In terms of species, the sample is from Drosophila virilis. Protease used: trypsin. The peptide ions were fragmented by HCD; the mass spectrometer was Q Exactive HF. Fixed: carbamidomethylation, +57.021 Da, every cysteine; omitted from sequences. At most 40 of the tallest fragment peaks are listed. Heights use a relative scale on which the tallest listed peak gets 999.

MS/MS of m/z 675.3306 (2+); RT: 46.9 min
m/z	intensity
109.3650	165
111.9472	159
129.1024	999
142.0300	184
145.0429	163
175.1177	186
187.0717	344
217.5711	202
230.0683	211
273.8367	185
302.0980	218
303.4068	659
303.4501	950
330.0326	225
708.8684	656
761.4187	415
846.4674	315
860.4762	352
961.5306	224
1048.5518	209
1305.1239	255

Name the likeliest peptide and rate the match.
DADSTVETDLKR [near certain]

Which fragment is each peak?
175.1177	y1
187.0717	b2
302.0980	b3
761.4187	y6
860.4762	y7
961.5306	y8
1048.5518	y9

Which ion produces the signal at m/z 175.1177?
m/z 175.1177 is due to y1, that is, the last residue (R), charge 1+.